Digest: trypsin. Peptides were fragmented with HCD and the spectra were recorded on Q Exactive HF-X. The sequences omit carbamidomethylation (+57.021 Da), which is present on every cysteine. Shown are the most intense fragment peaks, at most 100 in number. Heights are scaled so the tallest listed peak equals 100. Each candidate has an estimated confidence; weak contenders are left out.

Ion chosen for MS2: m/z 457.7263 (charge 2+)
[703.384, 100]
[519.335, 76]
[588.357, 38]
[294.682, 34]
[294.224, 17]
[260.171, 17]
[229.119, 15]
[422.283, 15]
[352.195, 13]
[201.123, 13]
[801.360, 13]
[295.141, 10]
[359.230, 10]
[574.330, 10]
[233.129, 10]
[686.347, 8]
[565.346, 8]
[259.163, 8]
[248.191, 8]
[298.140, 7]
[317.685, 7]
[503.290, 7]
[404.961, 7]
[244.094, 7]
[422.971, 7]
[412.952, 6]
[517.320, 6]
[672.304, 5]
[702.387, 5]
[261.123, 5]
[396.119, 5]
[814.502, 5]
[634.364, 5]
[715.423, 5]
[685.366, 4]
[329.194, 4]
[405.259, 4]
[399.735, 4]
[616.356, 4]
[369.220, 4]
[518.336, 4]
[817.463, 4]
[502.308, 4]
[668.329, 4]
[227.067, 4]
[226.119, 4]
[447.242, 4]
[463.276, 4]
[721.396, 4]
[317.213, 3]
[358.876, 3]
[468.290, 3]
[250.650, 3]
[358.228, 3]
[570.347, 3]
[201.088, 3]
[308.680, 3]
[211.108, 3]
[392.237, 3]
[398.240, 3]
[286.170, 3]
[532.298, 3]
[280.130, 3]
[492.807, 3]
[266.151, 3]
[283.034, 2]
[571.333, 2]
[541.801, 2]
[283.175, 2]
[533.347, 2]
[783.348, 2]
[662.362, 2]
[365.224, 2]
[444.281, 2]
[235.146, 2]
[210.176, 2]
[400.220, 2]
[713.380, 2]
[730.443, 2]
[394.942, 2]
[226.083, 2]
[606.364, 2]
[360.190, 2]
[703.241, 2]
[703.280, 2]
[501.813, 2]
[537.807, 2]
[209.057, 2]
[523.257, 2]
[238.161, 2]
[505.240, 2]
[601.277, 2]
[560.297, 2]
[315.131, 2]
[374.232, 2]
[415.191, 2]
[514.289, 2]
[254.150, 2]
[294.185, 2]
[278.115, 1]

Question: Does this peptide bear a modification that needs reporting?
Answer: Yes, the peptide bears phosphorylation on S3 and a heavy SILAC label on R7.

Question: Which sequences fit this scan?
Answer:
1. LDS(ph)PQIR(+6), 99%

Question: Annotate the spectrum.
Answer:
m/z 703.384: y6-H3PO4
m/z 519.335: y4
m/z 588.357: y5-H3PO4
m/z 294.682: y5-H3PO4++
m/z 294.224: y2
m/z 260.171: y4++
m/z 229.119: b2
m/z 422.283: y3
m/z 352.195: y6-H3PO4++
m/z 201.123: a2
m/z 801.360: y6
m/z 298.140: b3-H3PO4
m/z 396.119: b3
m/z 405.259: y3-NH3
m/z 502.308: y4-NH3
m/z 668.329: y5-H2O
m/z 226.119: int. PQ
m/z 211.108: b2-H2O
m/z 283.034: int. DS(ph)
m/z 783.348: y6-H2O
m/z 523.257: b5-H3PO4

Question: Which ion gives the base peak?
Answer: The peak at m/z 703.384 is assigned to y6-H3PO4, which represents the last 6 residues (DSPQIR), charge 1+ after loss of phosphoric acid.

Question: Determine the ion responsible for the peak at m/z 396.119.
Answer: m/z: 396.119 | Ion: b3 | Description: the first 3 residues (LDS), charge 1+

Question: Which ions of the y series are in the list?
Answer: y2, y3, y4 and y6.